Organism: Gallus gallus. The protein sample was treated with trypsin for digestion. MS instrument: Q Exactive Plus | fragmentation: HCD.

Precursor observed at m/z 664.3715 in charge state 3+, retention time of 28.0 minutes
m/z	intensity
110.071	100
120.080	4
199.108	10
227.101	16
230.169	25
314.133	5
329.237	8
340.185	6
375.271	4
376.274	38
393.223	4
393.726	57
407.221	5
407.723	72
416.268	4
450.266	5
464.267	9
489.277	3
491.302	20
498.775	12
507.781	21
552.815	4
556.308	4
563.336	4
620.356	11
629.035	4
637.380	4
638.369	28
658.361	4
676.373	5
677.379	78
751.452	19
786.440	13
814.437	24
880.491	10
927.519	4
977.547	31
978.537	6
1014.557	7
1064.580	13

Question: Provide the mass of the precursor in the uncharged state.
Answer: A neutral mass of 1990.093 Da follows from (m/z − 1.00728) × 3.

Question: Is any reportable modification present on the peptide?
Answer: Yes: a TMT 6/10/11-plex tag on the N-terminus and a TMT 6/10/11-plex tag on K14.

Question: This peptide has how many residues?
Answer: It has 14 residues.

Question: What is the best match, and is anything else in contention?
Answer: [TMT6plex]-VSFGGHLSPELFDK[TMT6plex] (confident, 99%)

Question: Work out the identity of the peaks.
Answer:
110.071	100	imm(H)
120.080	4	imm(F)
199.108	10	internal PE-CO
227.101	16	internal PE
230.169	25	cleaved tag
314.133	5	internal SPE
329.237	8	b1
340.185	6	internal PEL
375.271	4	?
376.274	38	y1
393.223	4	?
393.726	57	?
407.221	5	?
407.723	72	b6++
416.268	4	b2
450.266	5	?
464.267	9	b7++
489.277	3	y6++
491.302	20	y2
498.775	12	b8-H2O++
507.781	21	b8++
552.815	4	?
556.308	4	b9++
563.336	4	b3
620.356	11	b4
629.035	4	?
637.380	4	?
638.369	28	y3
658.361	4	precursor-H2O+++
676.373	5	?
677.379	78	b5
751.452	19	y4
786.440	13	a6
814.437	24	b6
880.491	10	y5
927.519	4	b7
977.547	31	y6
978.537	6	?
1014.557	7	b8
1064.580	13	y7

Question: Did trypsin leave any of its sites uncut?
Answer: Missed cleavages: none.

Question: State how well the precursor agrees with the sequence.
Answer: Error in ppm: -0.1 (calculated m/z 664.3716).